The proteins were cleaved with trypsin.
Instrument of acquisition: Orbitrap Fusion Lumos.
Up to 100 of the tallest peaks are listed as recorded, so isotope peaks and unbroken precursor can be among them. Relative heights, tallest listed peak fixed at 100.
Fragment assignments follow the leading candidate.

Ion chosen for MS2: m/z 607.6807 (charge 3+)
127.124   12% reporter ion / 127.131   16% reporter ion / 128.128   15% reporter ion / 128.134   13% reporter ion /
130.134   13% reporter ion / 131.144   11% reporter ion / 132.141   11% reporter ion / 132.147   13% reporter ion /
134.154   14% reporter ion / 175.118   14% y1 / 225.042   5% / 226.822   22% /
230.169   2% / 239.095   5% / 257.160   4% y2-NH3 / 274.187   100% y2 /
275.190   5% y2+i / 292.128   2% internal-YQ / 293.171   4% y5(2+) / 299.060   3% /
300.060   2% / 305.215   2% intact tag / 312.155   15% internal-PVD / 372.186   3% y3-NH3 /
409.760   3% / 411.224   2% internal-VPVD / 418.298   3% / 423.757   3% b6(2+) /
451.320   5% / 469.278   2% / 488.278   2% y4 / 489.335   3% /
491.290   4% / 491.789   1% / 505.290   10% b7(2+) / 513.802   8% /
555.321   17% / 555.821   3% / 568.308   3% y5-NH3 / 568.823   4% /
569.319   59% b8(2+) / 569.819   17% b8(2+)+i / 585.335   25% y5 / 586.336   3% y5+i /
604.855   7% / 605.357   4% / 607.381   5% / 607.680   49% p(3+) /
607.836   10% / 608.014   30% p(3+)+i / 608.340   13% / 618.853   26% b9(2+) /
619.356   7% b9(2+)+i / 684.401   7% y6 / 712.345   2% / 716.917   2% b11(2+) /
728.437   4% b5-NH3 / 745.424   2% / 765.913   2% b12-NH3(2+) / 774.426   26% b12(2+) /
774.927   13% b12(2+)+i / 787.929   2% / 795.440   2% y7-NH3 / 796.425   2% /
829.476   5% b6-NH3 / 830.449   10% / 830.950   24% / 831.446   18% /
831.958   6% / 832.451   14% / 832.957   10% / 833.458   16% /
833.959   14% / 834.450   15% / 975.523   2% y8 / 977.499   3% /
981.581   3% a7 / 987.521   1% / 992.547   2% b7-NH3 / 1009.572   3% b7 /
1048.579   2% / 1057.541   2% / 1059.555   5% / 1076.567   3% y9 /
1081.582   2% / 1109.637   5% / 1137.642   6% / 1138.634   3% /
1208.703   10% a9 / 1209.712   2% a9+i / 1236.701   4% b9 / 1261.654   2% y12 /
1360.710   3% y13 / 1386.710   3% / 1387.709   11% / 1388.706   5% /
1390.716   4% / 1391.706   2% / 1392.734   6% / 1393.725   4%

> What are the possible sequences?
1. [TMTpro]-RVGGATYQVPVDVR (very high)

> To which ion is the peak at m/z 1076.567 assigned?
The annotation at m/z 1076.567 is y9, which stands for the last 9 residues (TYQVPVDVR), charge 1+.

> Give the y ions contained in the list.
y1, y2, y4, y5, y6, y8, y9, y12 and y13.

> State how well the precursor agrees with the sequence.
Expected m/z 607.6816; deviation -1.5 ppm.